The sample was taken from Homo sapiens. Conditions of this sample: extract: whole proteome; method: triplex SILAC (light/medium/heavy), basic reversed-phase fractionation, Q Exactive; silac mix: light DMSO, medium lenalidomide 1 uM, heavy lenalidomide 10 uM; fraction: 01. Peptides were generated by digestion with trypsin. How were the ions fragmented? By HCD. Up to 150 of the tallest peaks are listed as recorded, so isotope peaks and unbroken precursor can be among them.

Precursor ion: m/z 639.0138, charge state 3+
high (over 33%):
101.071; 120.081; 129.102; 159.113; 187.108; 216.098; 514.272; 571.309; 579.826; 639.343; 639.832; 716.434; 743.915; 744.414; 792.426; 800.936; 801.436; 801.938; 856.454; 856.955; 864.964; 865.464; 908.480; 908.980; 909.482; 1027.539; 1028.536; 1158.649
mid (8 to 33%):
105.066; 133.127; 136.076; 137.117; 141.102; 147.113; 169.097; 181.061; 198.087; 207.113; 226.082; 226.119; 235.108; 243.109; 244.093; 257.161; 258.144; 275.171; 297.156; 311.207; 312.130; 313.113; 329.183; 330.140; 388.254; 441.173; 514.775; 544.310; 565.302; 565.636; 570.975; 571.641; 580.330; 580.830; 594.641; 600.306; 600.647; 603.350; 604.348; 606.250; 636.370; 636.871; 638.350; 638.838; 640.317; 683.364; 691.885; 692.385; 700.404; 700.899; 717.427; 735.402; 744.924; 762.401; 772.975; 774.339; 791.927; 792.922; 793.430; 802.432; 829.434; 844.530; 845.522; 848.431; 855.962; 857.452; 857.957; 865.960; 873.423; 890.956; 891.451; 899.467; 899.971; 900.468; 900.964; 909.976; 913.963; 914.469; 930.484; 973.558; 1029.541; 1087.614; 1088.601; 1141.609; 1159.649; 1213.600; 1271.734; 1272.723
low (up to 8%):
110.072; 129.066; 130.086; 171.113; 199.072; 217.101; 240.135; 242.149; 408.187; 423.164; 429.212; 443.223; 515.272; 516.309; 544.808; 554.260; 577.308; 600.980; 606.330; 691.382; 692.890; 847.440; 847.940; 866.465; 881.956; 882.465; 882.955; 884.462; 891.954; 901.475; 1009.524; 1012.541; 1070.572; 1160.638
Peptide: VSQNSQLANEKLSQLQK
Conf.: firm
Competing matches: nothing close
PTMs: none
Molecular formula: C80H139N25O29
Calculated mass: 1914.0171 Da
Precursor mass error: +1.3 ppm
Explained intensity: 66%
Protein match: Rho-associated protein kinase 1 (ROCK1, Q13464)
Interpreted peaks: 147.113: y1; 275.171: y2; 388.254: y3; 516.309: y4; 603.350: y5; 716.434: y6; 844.530: y7; 973.558: y8; 1087.614: y9; 544.310: y9(2+); 1158.649: y10; 579.826: y10(2+); 1271.734: y11; 636.370: y11(2+); 700.404: y12(2+); 743.915: y13(2+); 800.936: y14(2+); 864.964: y15(2+); 908.480: y16(2+); 187.108: b2; 429.212: b4; 600.306: b11(2+); 129.102: y1-H2O; 130.086: y1-NH3; 257.161: y2-H2O; 258.144: y2-NH3; 1070.572: y9-NH3; 1141.609: y10-NH3; 571.309: y10-NH3(2+); 691.382: y12-H2O(2+); 691.885: y12-NH3(2+); 735.402: y13-NH3(2+); 791.927: y14-H2O(2+); 792.426: y14-NH3(2+); 855.962: y15-H2O(2+); 856.454: y15-NH3(2+); 899.467: y16-H2O(2+); 899.971: y16-NH3(2+); 169.097: b2-H2O; 297.156: b3-H2O; 159.113: a2; 198.087: internal-SQ-H2O; 216.098: internal-SQ; 226.082: internal-NE-H2O; 242.149: internal-QL; 243.109: internal-QN; 244.093: internal-NE; 312.130: internal-SQN-H2O; 329.183: internal-SQL; 330.140: internal-SQN; 443.223: internal-NSQL; 101.071: imm Q; 217.101: internal-SQ M+1; 544.808: y9(2+) M+1; 580.330: y10(2+) M+1; 580.830: y10(2+) M+2; 604.348: y5 M+1; 636.871: y11(2+) M+1; 692.385: y12-NH3(2+) M+1; 692.890: y12-NH3(2+) M+2; 744.414: y13(2+) M+1; 792.922: y14-NH3(2+) M+1; 793.430: y14-NH3(2+) M+2; 801.436: y14(2+) M+1; 801.938: y14(2+) M+2; 802.432: y14(2+) M+3; 856.955: y15-NH3(2+) M+1; 857.452: y15-NH3(2+) M+2; 857.957: y15-NH3(2+) M+3; 865.464: y15(2+) M+1; 865.960: y15(2+) M+2; 866.465: y15(2+) M+3; 900.468: y16-NH3(2+) M+1; 900.964: y16-NH3(2+) M+2; 908.980: y16(2+) M+1; 909.482: y16(2+) M+2; 909.976: y16(2+) M+3; 1159.649: y10 M+1